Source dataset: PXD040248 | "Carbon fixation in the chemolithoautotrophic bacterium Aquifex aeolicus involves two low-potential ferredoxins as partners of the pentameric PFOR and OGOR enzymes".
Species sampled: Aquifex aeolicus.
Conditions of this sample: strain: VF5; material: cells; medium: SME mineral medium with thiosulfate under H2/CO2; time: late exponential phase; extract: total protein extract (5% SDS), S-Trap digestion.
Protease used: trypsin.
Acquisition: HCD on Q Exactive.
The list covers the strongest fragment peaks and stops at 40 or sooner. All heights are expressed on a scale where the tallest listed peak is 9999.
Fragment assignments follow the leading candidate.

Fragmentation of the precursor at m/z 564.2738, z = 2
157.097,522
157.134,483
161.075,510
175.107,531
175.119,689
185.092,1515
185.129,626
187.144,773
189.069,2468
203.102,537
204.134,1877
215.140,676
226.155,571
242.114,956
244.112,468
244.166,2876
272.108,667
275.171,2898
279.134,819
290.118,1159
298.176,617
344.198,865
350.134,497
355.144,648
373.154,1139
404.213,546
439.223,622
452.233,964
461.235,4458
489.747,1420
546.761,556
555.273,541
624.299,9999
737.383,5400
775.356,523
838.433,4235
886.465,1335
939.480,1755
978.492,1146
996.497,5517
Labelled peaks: y2 = 204.134; y3 = 275.171; y4 = 404.213; y5 = 461.235; y6 = 624.299; y7 = 737.383; y8 = 838.433; y9 = 939.480; y10 = 996.497; b2 = 189.069; b3 = 290.118; y10-H2O = 978.492; y10-H2O²⁺ = 489.747; b3-H2O = 272.108; b4-H2O = 373.154; a2 = 161.075; parent-H2O²⁺ = 555.273; internal-TT-CO = 175.107; internal-TT-H2O = 185.092; internal-TL-CO = 187.144; internal-TT = 203.102; internal-TL = 215.140; internal-YGE = 350.134
Best match: MGTTLYGEAGK
Est. probability: 0.99
PTMs: none
Elemental formula: C48H78N12O17S
Error: +0.2 ppm
Share of listed intensity explained: 78%
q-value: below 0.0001
From protein: Chaperone protein DnaK (dnaK, O67118)
Location: 600-610
Order not shown by the fragments: G10-K11